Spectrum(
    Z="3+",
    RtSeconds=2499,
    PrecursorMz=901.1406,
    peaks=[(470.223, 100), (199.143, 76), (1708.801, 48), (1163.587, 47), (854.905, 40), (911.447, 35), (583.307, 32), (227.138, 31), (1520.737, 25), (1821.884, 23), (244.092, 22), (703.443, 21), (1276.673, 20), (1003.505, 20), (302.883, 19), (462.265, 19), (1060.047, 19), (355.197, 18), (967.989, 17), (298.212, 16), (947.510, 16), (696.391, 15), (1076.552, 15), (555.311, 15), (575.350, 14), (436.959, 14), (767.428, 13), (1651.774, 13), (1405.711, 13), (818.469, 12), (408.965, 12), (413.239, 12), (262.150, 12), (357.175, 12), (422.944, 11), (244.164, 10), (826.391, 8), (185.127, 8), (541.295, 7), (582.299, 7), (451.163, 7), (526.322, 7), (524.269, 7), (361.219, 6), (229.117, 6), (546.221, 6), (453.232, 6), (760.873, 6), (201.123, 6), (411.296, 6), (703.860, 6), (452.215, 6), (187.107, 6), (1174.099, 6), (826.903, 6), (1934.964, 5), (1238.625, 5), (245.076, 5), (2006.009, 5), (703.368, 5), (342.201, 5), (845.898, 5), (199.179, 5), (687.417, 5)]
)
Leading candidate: [Delta:H(2)C(2)]-SLQDIIAILGMDELSEEDKLTVSR (prob. 85%); or none of these (prob. 15%)
Mods: an acetaldehyde adduct on the N-terminus | Theoretical neutral mass: 2700.3892 Da | Mass error: +4.0 ppm | Explained intensity: 87% | Cleavages seen: 21 of 23 | Protein match: ATP synthase F(1) complex catalytic subunit beta, mitochondrial (Atp5f1b, P56480) | Precursor neutral mass: 2700.400 Da
Explained peaks:
mz,ion
470.223,b4
199.143,a2
1708.801,y15
1163.587,y10
854.905,y15^2+
911.447,y16^2+
583.307,b5
227.138,b2
1520.737,y13
1821.884,y16
244.092,QD internal
703.443,y6
1276.673,y11
1003.505,y18^2+
462.265,y4
1060.047,y19^2+
355.197,b3
967.989,y17^2+
298.212,IIA internal
947.510,y8
696.391,b6
1076.552,y9
555.311,a5
575.350,y5
767.428,b7
1651.774,y14
1405.711,y12
818.469,y7
413.239,DIIA internal
262.150,y2
357.175,LQD internal
826.391,y14^2+
185.127,IA internal
582.299,y10^2+
361.219,y3
229.117,DI internal
760.873,y13^2+
201.123,LS internal
411.296,IIAI internal
452.215,b4-H2O
187.107,VS internal
1174.099,y21^2+
1934.964,y17
245.076,DE internal
2006.009,y18
342.201,DII internal
845.898,y15-H2O^2+

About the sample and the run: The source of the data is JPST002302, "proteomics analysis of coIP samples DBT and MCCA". Sample source (organism): Mus musculus. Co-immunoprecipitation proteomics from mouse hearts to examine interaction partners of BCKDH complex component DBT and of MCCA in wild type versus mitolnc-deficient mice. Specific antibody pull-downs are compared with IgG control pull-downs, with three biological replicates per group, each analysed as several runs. Conditions of this sample: genotype: wild type; treatment: anti-DBT antibody pull-down. The digest was prepared with trypsin. The peptide ions were fragmented by HCD; the mass spectrometer was Q Exactive.